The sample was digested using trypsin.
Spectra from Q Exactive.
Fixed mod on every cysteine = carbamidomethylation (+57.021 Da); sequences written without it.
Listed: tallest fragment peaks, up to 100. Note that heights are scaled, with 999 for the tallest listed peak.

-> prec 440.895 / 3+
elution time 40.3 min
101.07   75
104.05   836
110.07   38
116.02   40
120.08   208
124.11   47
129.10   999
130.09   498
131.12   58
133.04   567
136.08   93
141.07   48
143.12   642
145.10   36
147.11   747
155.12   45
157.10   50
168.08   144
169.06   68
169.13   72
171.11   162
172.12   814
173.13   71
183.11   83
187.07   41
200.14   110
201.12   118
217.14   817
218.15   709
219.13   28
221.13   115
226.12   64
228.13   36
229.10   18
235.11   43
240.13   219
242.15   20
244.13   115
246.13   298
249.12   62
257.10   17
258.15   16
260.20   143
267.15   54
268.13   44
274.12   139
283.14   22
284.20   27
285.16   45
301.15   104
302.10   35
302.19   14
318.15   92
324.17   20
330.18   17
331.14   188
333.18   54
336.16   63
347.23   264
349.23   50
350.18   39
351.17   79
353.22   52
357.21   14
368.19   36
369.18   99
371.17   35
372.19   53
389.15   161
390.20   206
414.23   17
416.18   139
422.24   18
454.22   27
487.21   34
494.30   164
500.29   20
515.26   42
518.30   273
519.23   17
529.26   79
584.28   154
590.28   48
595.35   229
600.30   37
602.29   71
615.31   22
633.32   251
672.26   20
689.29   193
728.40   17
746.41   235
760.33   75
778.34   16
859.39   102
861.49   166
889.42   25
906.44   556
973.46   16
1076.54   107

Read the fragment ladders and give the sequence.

Converting the precursor at m/z 440.895 (3+) to neutral mass gives 1319.663 Da.

Starting from water plus a proton (19.018), the y series reads from the C-terminus:
y1 147.11: +128.09 = K
y2 218.15: +71.04 = A
y3 333.18: +115.03 = D
y4 390.20: +57.02 = G
y5 518.30: +128.10 = K
y6 633.32: +115.02 = D
y7 746.41: +113.09 = L/I
y8 906.44: +160.03 = C(+57.02)
y10 1076.54: +170.10 = possibly A + V, or G + L/I
Mass difference, last y ion to MH+: 244.13 = possibly F + P, or L/I + M

These steps get as far as <244.13><170.10>CLDKGDAK, leaving the gaps open. Any L could be I.

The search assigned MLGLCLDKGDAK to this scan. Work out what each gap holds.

ML weighs 244.125, for the gap of 244.13.
GL weighs 170.106, for the gap of 170.10.
Its calculated mass is 1319.658 Da, and the precursor gives 1319.663.

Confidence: near certain
Ion assignments: {"147.11": "y1+", "218.15": "y2+", "333.18": "y3+", "390.20": "y4+", "518.30": "y5+", "633.32": "y6+", "746.41": "y7+", "906.44": "y8+", "1076.54": "y10+", "129.10": "y1-H2O+", "130.09": "y1-NH3+", "200.14": "y2-H2O+", "201.12": "y2-NH3+", "372.19": "y4-H2O+", "500.29": "y5-H2O+", "615.31": "y6-H2O+", "728.40": "y7-H2O+", "217.14": "a2+", "284.20": "int LGL", "301.15": "int DKG", "331.14": "int GLC", "357.21": "int LDK", "389.15": "int CLD", "414.23": "int LDKG", "416.18": "int DKGD", "104.05": "imm. M", "133.04": "imm. C(cam)"}